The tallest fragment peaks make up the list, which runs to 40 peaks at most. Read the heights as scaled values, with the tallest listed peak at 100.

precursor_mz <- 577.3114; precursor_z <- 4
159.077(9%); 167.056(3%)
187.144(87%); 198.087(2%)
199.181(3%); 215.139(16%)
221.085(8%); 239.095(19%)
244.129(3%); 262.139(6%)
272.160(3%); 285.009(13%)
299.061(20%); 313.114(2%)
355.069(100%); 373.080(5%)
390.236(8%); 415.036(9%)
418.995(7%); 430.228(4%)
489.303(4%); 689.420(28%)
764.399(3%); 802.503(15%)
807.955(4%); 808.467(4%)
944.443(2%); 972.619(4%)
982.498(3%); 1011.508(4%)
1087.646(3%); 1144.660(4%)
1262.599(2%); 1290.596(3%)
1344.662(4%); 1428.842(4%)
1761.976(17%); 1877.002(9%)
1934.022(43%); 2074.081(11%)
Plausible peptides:
1) TLGTGDFE(cam)NVKDGLLISVKDK (toss-up)
2) TLGTGDFENVKD(cam)GLLISVKDK (long shot)
Annotation, assuming the first: y2 262.139, y3 390.236, y4 489.303, y6 689.420, y7 802.503, y10 1087.646, y13 1428.842, y14(2+) 807.955, y15 1761.976, y16 1877.002, y17 1934.022, b2 215.139, b3 272.160, b5 430.228, y2-H2O 244.129, y19-H2O 2074.081, a2 187.144, int(GT) 159.077

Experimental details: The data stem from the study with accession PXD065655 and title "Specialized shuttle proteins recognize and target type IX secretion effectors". Sample organism: Flavobacterium johnsoniae. Recorded for this sample: strain: CJ1827 (streptomycin-resistant derivative of ATCC 17061); material: cell lysate; medium: Casitone Yeast Extract (CYE); extract: anti-GFP co-immunoprecipitation after DSSO cross-linking. Digestion: trypsin. Source instrument: Q Exactive Plus. The peak lists were processed by MaxQuant, which moves fragments of known charge to their 1+ m/z.